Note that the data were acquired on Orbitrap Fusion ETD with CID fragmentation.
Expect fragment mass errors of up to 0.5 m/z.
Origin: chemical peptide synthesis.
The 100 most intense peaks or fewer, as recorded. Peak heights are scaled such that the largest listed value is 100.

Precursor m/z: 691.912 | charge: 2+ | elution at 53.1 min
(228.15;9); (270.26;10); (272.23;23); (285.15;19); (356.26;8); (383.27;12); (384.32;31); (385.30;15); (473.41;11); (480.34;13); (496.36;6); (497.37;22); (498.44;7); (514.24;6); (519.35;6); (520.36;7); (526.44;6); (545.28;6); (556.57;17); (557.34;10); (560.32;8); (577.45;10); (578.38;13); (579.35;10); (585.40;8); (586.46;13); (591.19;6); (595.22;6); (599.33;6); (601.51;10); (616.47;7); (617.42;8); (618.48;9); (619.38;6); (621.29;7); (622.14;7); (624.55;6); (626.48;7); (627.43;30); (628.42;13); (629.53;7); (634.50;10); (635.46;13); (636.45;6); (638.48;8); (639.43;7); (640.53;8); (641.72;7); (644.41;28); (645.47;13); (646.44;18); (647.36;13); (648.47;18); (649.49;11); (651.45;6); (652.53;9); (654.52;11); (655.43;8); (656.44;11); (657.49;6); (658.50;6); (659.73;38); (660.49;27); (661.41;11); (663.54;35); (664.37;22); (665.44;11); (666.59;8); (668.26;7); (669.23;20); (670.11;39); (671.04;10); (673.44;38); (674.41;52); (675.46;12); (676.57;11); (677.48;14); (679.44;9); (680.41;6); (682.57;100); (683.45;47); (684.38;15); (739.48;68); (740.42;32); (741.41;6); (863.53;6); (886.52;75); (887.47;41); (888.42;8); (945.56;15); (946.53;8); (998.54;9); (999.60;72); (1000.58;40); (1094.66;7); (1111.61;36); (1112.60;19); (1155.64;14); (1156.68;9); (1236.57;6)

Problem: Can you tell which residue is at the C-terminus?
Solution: That is proline (P).

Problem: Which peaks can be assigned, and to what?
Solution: 272.23 y(2)+ +RP; 385.30 y(3)+ +I; 585.40 y(5)+ +SL; 682.57 y(6)+ +P; 739.48 y(7)+ +G; 886.52 y(8)+ +F; 999.60 y(9)+ +I; 1155.64 y(11)+ +GV; 578.38 y(11)++; 228.15 b(2)+ +NL; 285.15 b(3)+ +G; 384.32 b(4)+ +V; 497.37 b(5)+ +I; 644.41 b(6)+ +F; 998.54 b(10)+; 1111.61 b(11)+ +I; 626.48 b(6)-H2O+; 627.43 b(6)-NH3+; 1094.66 b(11)-NH3+; 356.26 a(4)+; 616.47 a(6)+; 480.34 b(5)-NH3+ or y(4)-H2O+; 628.42 b(6)-NH3+ isotope; 645.47 b(6)+ isotope; 740.42 y(7)+ isotope; 887.47 y(8)+ isotope; 1000.58 y(9)+ isotope; 1112.60 b(11)+ isotope; 1156.68 y(11)+ isotope

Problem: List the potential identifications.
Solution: NLGVIFGPSLIRP
Match confidence: 99%

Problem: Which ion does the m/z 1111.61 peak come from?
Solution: m/z 1111.61 = b(11)+; the first 11 residues (NLGVIFGPSLI), charge 1+.

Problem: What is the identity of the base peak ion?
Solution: For m/z 682.57, the assignment is y(6)+: the last 6 residues (PSLIRP), charge 1+.

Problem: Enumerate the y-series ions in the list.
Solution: y2, y3, y5, y6, y7, y8, y9 and y11.

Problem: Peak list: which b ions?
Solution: b2, b3, b4, b5, b6, b10 and b11.